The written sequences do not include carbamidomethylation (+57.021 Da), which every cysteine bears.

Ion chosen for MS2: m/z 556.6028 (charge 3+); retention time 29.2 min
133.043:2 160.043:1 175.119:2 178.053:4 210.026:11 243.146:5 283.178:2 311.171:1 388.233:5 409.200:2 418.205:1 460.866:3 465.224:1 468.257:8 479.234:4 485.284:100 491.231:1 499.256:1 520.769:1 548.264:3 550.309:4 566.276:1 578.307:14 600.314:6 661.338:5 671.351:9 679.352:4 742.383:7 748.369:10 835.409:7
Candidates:
- LGNHGVTSCAADPGGVR: 0.99
Modified residues: only the fixed ones; Theoretical neutral mass: 1666.7846 Da; Explained intensity: 82%; Backbone bonds with an ion: 9 of 16; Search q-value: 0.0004; Species: Chlamydomonas reinhardtii; Neutral mass: 1666.787 Da; Order not shown by the fragments: L1-G5, S8-C9, G14-V16
Ion assignments:
133.043 2 immonium C(cam)
160.043 1 ?
175.119 2 y1
178.053 4 ?
210.026 11 ?
243.146 5 y5^2
283.178 2 ?
311.171 1 int. PGGV
388.233 5 y4
409.200 2 ?
418.205 1 ?
460.866 3 ?
465.224 1 ?
468.257 8 y5-NH3
479.234 4 b5
485.284 100 y5
491.231 1 ?
499.256 1 ?
520.769 1 ?
548.264 3 ?
550.309 4 a6
566.276 1 ?
578.307 14 b6
600.314 6 y6
661.338 5 b7-H2O
671.351 9 y7
679.352 4 b7
742.383 7 y8
748.369 10 b8-H2O
835.409 7 ?

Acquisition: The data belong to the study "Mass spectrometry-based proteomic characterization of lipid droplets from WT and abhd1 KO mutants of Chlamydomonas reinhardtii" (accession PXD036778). The sample comes from Chlamydomonas reinhardtii. Peptides were generated by digestion with trypsin. Mass spectrometer used: Q Exactive HF.